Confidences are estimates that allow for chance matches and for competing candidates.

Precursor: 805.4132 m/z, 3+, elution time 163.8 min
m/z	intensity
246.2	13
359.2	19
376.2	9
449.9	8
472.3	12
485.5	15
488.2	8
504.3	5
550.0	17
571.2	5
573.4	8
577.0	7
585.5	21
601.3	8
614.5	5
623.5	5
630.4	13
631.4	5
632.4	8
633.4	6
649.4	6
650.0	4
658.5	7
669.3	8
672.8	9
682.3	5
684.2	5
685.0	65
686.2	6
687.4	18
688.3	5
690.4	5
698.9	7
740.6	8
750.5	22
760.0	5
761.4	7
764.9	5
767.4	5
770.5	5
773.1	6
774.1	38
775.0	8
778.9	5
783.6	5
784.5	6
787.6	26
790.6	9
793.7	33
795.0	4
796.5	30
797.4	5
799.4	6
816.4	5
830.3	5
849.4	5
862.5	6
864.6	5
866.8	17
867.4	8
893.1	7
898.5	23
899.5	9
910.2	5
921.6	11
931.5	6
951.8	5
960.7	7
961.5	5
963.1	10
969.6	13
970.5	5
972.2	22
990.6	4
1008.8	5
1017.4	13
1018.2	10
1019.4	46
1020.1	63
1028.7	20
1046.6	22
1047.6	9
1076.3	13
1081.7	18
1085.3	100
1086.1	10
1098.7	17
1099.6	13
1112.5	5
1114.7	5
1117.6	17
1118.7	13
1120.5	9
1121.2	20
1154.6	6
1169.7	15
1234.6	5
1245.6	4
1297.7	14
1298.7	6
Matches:
#1 [+229.1629]-NVQLDVAEAQADDEGGTLIAR - very high
PTMs: a TMT 6/10/11-plex tag on the N-terminus
Theoretical neutral mass: 2413.2288 Da
Precursor error: -4.6 ppm
Intensity explained: 49%
Bond coverage: 15 of 20
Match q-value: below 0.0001
Taxon: Rattus norvegicus
Observed mass: 2413.218 Da
Residues whose order the peaks leave open: N1-V6
Ion assignments: 246.2 (y_2); 359.2 (y_3); 472.3 (y_4); 573.4 (y_5); 630.4 (y_6); 687.4 (y_7); 816.4 (y_8); 931.5 (y_9); 1046.6 (y_10); 1117.6 (y_11); 1245.6 (y_12); 623.5 (y_12++); 898.5 (b_6); 969.6 (b_7); 485.5 (b_7++); 1098.7 (b_8); 1169.7 (b_9); 585.5 (b_9++); 1297.7 (b_10); 649.4 (b_10++); 685.0 (b_11++); 921.6 (b_16++); 972.2 (b_17++); 1028.7 (b_18++); 1085.3 (b_19++); 1120.5 (b_20++); 963.1 (b_17-H2O++); 1019.4 (b_18-H2O++); 631.4 (y_6 iso1); 688.3 (y_7 iso1); 899.5 (b_6 iso1); 970.5 (b_7 iso1); 1047.6 (y_10 iso1); 1099.6 (b_8 iso1); 1118.7 (y_11 iso1); 1298.7 (b_10 iso1)

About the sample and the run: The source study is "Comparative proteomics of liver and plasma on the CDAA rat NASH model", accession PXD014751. Source organism: Rattus norvegicus. Sample details: strain: Han Wistar (RjHan:WI); time: 12 weeks on diet; diet: CDAA and CSAA animals mixed in one TMT plex. The digesting enzyme was trypsin. These are CID spectra acquired on Orbitrap Fusion Lumos. Fragment masses are of low resolution, good to about 0.5 m/z.